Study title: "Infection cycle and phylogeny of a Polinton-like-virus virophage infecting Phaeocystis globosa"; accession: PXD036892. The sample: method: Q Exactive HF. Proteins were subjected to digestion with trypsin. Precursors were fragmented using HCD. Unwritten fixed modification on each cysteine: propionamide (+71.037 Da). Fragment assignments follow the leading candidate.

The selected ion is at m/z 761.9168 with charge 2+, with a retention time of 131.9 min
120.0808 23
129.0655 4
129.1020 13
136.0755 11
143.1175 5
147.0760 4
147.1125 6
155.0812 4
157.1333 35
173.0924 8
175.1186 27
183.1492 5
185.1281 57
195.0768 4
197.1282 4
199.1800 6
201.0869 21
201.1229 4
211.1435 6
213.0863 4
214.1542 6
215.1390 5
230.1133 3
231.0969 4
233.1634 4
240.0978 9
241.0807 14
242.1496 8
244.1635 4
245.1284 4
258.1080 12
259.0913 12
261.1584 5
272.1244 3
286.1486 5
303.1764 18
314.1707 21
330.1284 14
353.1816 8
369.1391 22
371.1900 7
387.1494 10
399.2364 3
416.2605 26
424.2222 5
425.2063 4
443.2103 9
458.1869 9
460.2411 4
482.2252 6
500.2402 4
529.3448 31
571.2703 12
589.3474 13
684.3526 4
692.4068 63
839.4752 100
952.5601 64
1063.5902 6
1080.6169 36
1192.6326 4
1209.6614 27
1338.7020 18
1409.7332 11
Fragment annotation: y(6) = 839.4752; y(7) = 952.5601; y(5) = 692.4068; b(2) = 185.1281; y(8) = 1080.6169; a(2) = 157.1333; y(4) = 529.3448; y(1) = 175.1186; y(9) = 1209.6614; y(3) = 416.2605; imm(F) = 120.0808; internal-EEQ-H2O = 369.1391; b(3) = 314.1707; internal-AE = 201.0869; y(10) = 1338.7020; y(2) = 303.1764; internal-AEE = 330.1284; internal-EE-H2O = 241.0807; internal-EE = 259.0913; internal-EQ = 258.1080; b(5) = 571.2703; imm(Y) = 136.0755; y(11) = 1409.7332; internal-EEQ = 387.1494; b(4) = 443.2103; internal-EQ-H2O = 240.0978; internal-AEEQ = 458.1869; internal-AE-CO = 173.0924; internal-EQL-H2O = 353.1816; internal-QL = 242.1496; internal-EQL = 371.1900; y(8)-NH3 = 1063.5902; internal-QL-CO = 214.1542; internal-LFY = 424.2222; y(2)-NH3 = 286.1486; internal-LF = 261.1584; b(6) = 684.3526; y(9)-NH3 = 1192.6326; internal-EE-CO = 231.0969; internal-LF-CO = 233.1634; b(4)-H2O = 425.2063; internal-EQ-CO = 230.1133; y(3)-NH3 = 399.2364
Ranked matches:
* IAEEQLFYLLQR - 0.99
Formula: C71H111N17O20
Explained intensity: 88%
Backbone bonds with an ion: 11 of 11
Order not fixed by the main ion series: none